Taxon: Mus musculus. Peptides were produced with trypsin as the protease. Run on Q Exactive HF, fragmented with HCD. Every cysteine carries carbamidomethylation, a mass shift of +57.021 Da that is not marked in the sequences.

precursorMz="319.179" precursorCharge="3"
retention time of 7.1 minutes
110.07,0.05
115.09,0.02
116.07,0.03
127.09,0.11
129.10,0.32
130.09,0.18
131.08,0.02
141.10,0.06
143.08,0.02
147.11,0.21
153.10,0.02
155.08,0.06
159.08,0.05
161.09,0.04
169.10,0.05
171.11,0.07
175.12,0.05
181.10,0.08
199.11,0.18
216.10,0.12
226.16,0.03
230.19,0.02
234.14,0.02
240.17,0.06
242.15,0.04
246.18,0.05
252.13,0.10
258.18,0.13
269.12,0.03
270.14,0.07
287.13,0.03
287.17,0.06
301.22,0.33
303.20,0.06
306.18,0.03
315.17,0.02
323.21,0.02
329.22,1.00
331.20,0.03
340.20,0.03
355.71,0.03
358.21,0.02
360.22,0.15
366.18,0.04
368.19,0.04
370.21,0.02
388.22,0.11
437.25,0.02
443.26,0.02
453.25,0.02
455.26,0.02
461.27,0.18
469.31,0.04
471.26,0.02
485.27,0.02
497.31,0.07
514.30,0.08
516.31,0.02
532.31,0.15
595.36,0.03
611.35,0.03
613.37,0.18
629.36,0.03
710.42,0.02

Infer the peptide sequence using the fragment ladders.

Given a precursor m/z of 319.179 and a charge of 3+, the neutral mass equals 954.515 Da.

y series | from C-terminus | start H2O + H+ (19.018):
y1 147.11: +128.09 = K
y2 234.14: +87.03 = S
y3 331.20: +97.06 = P
y4 388.22: +57.02 = G
y5 516.31: +128.09 = K
y6 613.37: +97.06 = P
y7 710.42: +97.05 = P
From: last y ion; to: whole peptide (MH+); difference: 245.10 = tentatively M + N, order unknown

From these steps alone: (245.10 Da)PPKGPSK.

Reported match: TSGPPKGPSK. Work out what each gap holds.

TSG weighs 245.101, for the gap of 245.10.
The whole peptide comes to 954.513 Da, against 954.515 measured.

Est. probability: 99%
Fragment ions: 147.11 [y1 +K]; 234.14 [y2 +S]; 331.20 [y3 +P]; 388.22 [y4 +G]; 516.31 [y5 +K]; 613.37 [y6 +P]; 710.42 [y7 +P]; 355.71 [y7 2+]; 129.10 [y1-H2O]; 130.09 [y1-NH3]; 370.21 [y4-H2O]; 595.36 [y6-H2O]; 161.09 [a2]